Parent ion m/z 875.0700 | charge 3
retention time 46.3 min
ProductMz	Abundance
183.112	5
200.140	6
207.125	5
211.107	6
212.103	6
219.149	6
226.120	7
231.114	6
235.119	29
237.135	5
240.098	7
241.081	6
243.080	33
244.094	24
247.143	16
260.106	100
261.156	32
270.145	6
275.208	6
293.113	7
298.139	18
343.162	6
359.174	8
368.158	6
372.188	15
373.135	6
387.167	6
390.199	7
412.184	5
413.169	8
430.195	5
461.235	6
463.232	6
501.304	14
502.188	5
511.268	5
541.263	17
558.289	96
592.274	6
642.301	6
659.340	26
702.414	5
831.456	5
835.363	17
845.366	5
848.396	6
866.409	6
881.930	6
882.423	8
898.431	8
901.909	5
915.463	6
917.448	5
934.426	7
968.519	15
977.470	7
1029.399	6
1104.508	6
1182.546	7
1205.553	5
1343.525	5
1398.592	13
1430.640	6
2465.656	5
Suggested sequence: MQVDQEEPHVEEQQQQTPAENK with an M+1 precursor, tentative; alternatively MQVDQEEPHVEEQQ(+0.98)QQTPAENK, speculative; alternatively MQVDQEEPHVEEQ(+0.98)QQQTPAENK, speculative
Source protein: Heat shock 70 kDa protein 4 (HSPA4, P34932)
Ions assigned for the first candidate:
b2 260.106
y5 558.289
b2-NH3 243.080
y2 261.156
int(PH) 235.119
y6 659.340
int(DQ) 244.094
int(PAE) 298.139
y5-NH3 541.263
y3-H2O 372.188
b3 359.174
y8-NH3 898.431
y3 390.199
int(DQE) 373.135
int(TPA) 270.145
int(EPHV) 463.232
y4 461.235
y8 915.463
int(PHVEE) 592.274
y6-NH3 642.301
int(QVD) 343.162
y15^2 881.930
int(PH-CO) 207.125
b14-H2O^2 845.366
int(HV) 237.135
int(PAEN) 412.184

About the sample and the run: The biological material was derived from Homo sapiens. Sample details: material: colon mucosa biopsy (sigmoid); clinical group: ulcerative colitis (non-inflamed tissue); method: nanoLC C18, Q Exactive Plus, positive DDA, label-free. enzyme=trypsin. Precursors were fragmented using HCD.